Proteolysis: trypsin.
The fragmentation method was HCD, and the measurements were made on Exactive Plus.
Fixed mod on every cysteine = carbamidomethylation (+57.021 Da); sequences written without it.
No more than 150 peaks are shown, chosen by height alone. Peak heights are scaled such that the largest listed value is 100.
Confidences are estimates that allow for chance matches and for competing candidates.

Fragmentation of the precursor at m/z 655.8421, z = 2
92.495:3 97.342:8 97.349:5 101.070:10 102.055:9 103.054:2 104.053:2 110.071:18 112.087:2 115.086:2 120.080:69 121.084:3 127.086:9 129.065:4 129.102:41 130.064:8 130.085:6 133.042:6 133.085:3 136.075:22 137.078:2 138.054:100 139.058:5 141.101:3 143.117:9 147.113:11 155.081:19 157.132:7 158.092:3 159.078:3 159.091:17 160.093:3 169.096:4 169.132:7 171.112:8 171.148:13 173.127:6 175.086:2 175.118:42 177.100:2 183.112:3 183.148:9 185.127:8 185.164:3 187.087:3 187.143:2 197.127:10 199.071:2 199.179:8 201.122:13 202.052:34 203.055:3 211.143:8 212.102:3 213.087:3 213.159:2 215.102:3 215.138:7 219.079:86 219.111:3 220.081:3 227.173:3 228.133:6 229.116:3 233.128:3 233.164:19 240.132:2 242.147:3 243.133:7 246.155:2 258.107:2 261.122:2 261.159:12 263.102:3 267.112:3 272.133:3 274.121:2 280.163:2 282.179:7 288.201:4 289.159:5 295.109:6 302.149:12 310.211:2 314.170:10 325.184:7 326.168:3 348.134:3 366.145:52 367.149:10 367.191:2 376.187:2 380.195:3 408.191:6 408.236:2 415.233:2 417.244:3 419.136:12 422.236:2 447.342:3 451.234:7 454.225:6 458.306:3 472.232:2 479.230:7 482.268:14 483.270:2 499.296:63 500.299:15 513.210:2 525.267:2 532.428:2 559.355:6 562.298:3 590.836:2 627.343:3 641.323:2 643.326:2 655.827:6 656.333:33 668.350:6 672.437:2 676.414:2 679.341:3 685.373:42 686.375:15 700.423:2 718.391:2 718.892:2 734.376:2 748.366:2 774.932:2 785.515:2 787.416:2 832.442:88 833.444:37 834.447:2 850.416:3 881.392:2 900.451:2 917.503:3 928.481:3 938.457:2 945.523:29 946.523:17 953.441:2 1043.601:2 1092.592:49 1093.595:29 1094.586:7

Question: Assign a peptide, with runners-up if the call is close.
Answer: AM(+15.99)FIFWPLNR
Reliability: 99%

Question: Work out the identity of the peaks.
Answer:
M immonium 104.053
R-NH3 immonium 112.087
F immonium 120.080
F immonium iso1 121.084
b2-CH4SO 155.081
y1-NH3 158.092
W immonium 159.091
W immonium iso1 160.093
y1 175.118
internal PL-CO 183.148
internal PL 211.143
b2 219.079
b2 iso1 220.081
internal LN 228.133
internal FI-CO 233.164
internal FI 261.159
internal M(+15.99)F-CO 267.112
y2-NH3 272.133
y2 289.159
internal M(+15.99)F 295.109
b3-CH4SO 302.149
internal PLN 325.184
b3-H2O 348.134
b3 366.145
b3 iso1 367.149
internal M(+15.99)FI 408.191
b4-CH4SO 415.233
a4 451.234
b4 479.230
y4-NH3 482.268
y4-NH3 iso1 483.270
y4 499.296
y4 iso1 500.299
b5-CH4SO 562.298
y5-NH3 668.350
y5 685.373
y5 iso1 686.375
y6 832.442
y6 iso1 833.444
y6 iso2 834.447
y7 945.523
y7 iso1 946.523
y8 1092.592
y8 iso1 1093.595